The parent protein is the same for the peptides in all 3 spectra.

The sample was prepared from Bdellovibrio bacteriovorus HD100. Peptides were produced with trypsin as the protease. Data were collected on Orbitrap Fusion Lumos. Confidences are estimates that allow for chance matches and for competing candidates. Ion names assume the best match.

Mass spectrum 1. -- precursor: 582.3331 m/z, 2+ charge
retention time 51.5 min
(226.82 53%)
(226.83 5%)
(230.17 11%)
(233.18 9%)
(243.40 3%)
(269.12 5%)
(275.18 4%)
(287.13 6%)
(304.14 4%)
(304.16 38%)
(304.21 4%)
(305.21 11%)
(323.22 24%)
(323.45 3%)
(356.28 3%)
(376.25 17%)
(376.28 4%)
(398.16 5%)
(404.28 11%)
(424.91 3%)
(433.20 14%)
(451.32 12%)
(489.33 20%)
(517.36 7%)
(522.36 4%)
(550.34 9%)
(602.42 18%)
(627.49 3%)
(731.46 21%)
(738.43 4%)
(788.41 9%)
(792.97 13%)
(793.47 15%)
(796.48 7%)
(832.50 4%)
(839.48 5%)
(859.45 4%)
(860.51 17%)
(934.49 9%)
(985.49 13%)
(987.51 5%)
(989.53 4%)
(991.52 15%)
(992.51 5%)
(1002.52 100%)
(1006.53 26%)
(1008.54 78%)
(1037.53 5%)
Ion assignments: {"y(2)": 304.16, "y(3)": 433.20, "y(6)": 788.41, "b(1)": 376.25, "b(2)": 489.33, "b(3)": 602.42, "b(4)": 731.46, "b(5)": 860.51, "b(6)": 989.53, "y(2)-NH3": 287.13, "cleaved tag": 305.21}
First choice: (+304.21)-ALLEEER, confident, 99%

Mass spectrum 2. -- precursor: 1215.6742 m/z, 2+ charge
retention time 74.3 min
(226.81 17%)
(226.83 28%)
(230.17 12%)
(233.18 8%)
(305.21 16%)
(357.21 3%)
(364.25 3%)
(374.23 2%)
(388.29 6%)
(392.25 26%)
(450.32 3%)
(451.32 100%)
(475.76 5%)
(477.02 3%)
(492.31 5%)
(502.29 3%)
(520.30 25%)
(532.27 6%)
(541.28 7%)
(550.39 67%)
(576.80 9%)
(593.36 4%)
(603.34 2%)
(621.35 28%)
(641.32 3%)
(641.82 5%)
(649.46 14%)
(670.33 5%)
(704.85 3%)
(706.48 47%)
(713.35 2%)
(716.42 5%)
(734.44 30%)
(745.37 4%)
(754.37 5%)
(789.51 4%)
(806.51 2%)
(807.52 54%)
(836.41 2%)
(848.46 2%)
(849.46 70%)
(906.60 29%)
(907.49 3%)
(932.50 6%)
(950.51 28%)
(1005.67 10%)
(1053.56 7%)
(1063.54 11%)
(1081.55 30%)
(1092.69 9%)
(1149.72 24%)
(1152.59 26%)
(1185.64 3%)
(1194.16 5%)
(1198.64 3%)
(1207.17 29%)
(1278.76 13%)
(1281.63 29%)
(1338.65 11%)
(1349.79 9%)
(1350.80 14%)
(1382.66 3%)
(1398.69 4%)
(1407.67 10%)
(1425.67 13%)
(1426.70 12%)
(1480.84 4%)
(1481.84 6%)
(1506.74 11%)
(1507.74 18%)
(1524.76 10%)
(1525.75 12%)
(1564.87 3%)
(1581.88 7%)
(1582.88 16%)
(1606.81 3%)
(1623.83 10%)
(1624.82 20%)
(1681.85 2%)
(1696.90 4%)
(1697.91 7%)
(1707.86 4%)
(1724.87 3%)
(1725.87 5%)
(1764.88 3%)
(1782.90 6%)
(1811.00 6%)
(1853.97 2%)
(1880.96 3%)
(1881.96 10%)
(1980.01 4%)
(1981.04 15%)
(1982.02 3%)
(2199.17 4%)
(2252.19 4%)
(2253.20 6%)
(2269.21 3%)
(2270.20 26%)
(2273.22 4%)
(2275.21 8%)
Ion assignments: {"y(1)": 451.32, "y(2)": 550.39, "y(3)": 649.46, "y(4)": 706.48, "y(5)": 807.52, "y(6)": 906.60, "y(7)": 1005.67, "y(8)": 1092.69, "y(9)": 1149.72, "y(10)": 1278.76, "y(11)": 1349.79, "y(12)": 1480.84, "y(13)": 1581.88, "y(14)": 1696.90, "b(1)": 392.25, "b(2)": 520.30, "b(3)": 621.35, "b(4)": 734.44, "b(5)": 849.46, "b(6)": 950.51, "b(7)": 1081.55, "b(8)": 1152.59, "b(9)": 1281.63, "b(10)": 1338.65, "b(11)": 1425.67, "b(12)": 1524.76, "b(13)": 1623.83, "b(14)": 1724.87, "b(16)": 1880.96, "b(17)": 1980.01, "y(5)-H2O": 789.51, "b(2)-H2O": 502.29, "b(3)-H2O": 603.34, "b(4)-H2O": 716.42, "b(6)-H2O": 932.50, "b(7)-H2O": 1063.54, "b(11)-H2O": 1407.67, "b(12)-H2O": 1506.74, "b(14)-NH3": 1707.86, "a(1)": 364.25, "a(2)": 492.31, "a(3)": 593.36, "a(7)": 1053.56, "prec-NH3(2+)": 1207.17, "internal VVTG": 357.21, "cleaved tag": 305.21, "y(11) M+1": 1350.80, "y(12) M+1": 1481.84, "b(12)-H2O M+1": 1507.74, "y(14) M+1": 1697.91, "b(14) M+1": 1725.87}
First choice: (+304.21)-SQTLDTMAEGSVVTGVVK(+304.21), confident, 99%

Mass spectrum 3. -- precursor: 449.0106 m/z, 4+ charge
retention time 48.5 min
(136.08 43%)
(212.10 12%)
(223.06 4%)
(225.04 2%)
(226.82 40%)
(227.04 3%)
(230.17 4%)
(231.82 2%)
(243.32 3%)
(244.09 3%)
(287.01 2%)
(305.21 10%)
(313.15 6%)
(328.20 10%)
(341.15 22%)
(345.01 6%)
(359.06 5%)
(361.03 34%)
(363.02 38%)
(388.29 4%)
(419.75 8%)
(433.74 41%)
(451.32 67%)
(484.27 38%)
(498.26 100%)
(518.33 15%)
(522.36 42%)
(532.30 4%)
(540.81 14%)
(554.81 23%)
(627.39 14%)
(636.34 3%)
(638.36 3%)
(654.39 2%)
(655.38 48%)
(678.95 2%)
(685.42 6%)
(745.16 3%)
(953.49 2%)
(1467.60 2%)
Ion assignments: {"y(1)": 451.32, "y(2)": 522.36, "y(3)": 685.42, "y(8)(2+)": 638.36, "b(2)": 518.33, "b(3)": 655.38, "b(3)(2+)": 328.20, "b(5)(2+)": 433.74, "b(6)(2+)": 498.26, "b(7)(2+)": 554.81, "b(8)(2+)": 636.34, "a(3)": 627.39, "internal PN": 212.10, "internal NE": 244.09, "internal PNE": 341.15, "imm Y": 136.08, "cleaved tag": 305.21}
First choice: (+304.21)-VNHPNELYAK(+304.21), confident, 99%

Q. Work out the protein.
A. Small ribosomal subunit protein bS1 (rpsA, Q6MP05).

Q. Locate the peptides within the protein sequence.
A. ALLEEER (205-211), SQTLDTMAEGSVVTGVVK (216-233), VNHPNELYAK (435-444).

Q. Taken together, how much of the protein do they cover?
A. Together they cover 35 out of 595 residues (6%).